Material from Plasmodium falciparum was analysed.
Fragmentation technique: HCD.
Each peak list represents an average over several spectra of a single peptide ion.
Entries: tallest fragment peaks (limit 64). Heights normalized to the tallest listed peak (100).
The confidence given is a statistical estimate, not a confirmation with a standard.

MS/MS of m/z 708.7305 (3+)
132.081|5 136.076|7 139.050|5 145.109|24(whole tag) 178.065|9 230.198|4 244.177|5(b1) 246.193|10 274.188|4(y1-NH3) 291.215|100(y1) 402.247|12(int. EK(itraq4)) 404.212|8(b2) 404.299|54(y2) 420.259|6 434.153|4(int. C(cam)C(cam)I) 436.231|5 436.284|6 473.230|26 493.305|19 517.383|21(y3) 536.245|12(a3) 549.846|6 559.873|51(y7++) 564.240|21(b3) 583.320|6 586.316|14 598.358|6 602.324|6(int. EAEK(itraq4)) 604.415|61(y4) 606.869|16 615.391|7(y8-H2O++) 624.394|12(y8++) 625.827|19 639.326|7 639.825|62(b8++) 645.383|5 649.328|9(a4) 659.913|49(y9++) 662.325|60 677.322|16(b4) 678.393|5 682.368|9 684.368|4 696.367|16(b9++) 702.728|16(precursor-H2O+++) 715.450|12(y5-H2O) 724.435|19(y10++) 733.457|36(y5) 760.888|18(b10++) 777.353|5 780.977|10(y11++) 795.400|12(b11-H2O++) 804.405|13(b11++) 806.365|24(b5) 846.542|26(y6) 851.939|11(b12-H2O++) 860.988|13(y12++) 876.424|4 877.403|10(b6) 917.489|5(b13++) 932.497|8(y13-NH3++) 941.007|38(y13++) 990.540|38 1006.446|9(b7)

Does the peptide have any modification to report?
Yes, as follows: an iTRAQ 4-plex tag on the N-terminus, carbamidomethylation on C2, carbamidomethylation on C3, an iTRAQ 4-plex tag on K8 and an iTRAQ 4-plex tag on K14.

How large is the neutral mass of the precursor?
The calculation (m/z − 1.00728) × 3 returns 2123.170 Da.

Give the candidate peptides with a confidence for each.
  (itraq4)-VC(cam)C(cam)IEAEK(itraq4)LESLIK(itraq4): near certain, 99%

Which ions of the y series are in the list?
y1, y2, y3, y4, y5, y6, y7, y8, y9, y10, y11, y12 and y13.

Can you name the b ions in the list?
b1, b2, b3, b4, b5, b6, b7, b8, b9, b10, b11 and b13.